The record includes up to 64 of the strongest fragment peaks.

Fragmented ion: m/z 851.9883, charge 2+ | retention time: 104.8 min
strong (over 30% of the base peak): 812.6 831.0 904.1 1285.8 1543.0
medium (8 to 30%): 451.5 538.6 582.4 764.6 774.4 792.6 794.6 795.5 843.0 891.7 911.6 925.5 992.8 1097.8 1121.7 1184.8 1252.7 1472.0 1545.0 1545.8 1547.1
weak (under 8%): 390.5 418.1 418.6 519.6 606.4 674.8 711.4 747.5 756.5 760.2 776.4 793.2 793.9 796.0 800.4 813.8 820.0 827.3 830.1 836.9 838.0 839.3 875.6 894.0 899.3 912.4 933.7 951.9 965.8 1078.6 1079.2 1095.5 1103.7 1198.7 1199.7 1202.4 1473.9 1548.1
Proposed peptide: [TMTpro]-LTSWVTEMK[TMTpro]
Confidence: 99%
Alternative assignments: none
Modifications: a TMTpro tag on the N-terminus and a TMTpro tag on K9 | Calculated monoisotopic mass: 1701.9621 Da | Error: -0.0 ppm | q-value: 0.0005 | Protein match: Spectrin alpha chain, non-erythrocytic 1 (Sptan1, P16546) | Position in protein: 373-381 | Organism: Mus musculus | Observed mass: 1701.962 Da
Fragment assignments: {"a1": 390.5, "b1": 418.6, "y1": 451.5, "b2": 519.6, "y2": 582.4, "b3": 606.4, "y3": 711.4, "a4": 764.6, "b4": 792.6, "y4-18": 794.6, "y4": 812.6, "y4+i": 813.8, "parent-18^2": 843.0, "b5": 891.7, "y5": 911.6, "y5+i": 912.4, "b6": 992.8, "y6": 1097.8, "b7-18": 1103.7, "b7": 1121.7, "y7": 1184.8, "b8": 1252.7, "y8": 1285.8}

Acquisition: The sample was sourced from Mus musculus. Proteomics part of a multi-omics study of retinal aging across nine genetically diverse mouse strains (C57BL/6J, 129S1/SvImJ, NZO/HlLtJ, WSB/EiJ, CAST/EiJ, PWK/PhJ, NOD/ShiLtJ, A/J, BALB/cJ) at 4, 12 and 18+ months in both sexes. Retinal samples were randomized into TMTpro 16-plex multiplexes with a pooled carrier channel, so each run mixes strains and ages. Proteolytic enzyme: trypsin. Instrument: Orbitrap Eclipse (fragmentation by CID). Fragment m/z values are accurate only to about 0.5.